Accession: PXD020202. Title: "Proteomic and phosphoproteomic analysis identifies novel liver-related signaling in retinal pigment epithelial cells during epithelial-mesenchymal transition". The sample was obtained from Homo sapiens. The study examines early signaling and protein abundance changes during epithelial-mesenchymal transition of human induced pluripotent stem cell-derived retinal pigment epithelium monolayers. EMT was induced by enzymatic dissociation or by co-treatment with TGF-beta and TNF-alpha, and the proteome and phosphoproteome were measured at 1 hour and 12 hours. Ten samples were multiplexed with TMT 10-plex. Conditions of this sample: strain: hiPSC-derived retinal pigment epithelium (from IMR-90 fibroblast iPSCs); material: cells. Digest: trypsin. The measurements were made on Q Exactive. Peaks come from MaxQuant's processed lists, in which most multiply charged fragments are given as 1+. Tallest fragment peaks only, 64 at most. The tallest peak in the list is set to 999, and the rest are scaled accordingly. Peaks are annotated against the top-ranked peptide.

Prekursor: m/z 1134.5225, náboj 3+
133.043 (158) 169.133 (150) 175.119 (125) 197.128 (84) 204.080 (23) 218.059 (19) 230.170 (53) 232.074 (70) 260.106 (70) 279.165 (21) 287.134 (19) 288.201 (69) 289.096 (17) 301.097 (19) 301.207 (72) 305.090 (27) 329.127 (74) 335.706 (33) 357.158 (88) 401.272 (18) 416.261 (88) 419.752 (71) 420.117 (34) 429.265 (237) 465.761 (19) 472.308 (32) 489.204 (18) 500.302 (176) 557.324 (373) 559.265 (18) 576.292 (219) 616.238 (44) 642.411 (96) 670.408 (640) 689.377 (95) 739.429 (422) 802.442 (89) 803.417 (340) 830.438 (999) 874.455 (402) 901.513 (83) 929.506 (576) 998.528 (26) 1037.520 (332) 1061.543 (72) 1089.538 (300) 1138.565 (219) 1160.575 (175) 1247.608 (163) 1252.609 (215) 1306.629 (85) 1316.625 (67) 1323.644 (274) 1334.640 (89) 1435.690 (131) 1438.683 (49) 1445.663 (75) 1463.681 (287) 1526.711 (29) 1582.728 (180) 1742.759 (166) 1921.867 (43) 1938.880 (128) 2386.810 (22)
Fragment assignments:
175.119,y1
288.201,y2
416.261,y3
576.292,y4
689.377,y5
803.417,y6
874.455,y7
1037.520,y8
1138.565,y9
1252.609,y10
1323.644,y11
1438.683,y12
1582.728,y14
1742.759,y15
1938.880,y17
301.207,b1
429.265,b2
500.302,b3
557.324,b4
670.408,b5
830.438,b6
929.506,b7
1089.538,b8
1160.575,b9
1247.608,b10
1334.640,b11
1463.681,b12
559.265,y4-NH3
1306.629,y11-NH3
1921.867,y17-NH3
1316.625,b11-H2O
1445.663,b12-H2O
401.272,a2
472.308,a3
642.411,a5
802.442,a6
901.513,a7
1061.543,a8
1435.690,a12
169.133,internal-PV-CO
197.128,internal-PV
204.080,internal-C(+57.02)A-CO
218.059,internal-C(+57.02)G
232.074,internal-C(+57.02)A
260.106,internal-C(+57.02)V
287.134,internal-ANT
289.096,internal-C(+57.02)Q
305.090,internal-C(+57.02)GS
357.158,internal-PVC(+57.02)
420.117,internal-C(+57.02)GSD
616.238,internal-PVC(+57.02)GSD
133.043,imm. C(cam)
230.170,tag ion
Match: (+229.16)-AQAGLC(+57.02)VC(+57.02)ASSEPVC(+57.02)GSDANTYANLC(+57.02)QLR (almost certain, 99%)
Mods: a TMT 6/10/11-plex tag on the N-terminus, carbamidomethylation on C6, carbamidomethylation on C8, carbamidomethylation on C15 and carbamidomethylation on C26
Elemental formula: C135[13C]4H226N41[15N]O49S4
Precursor mass error: -0.4 ppm
Explained intensity: 92%
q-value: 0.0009
Protein match: Serine protease HTRA1 (HTRA1, Q92743)
Protein positions: 105-133
Taxon: Homo sapiens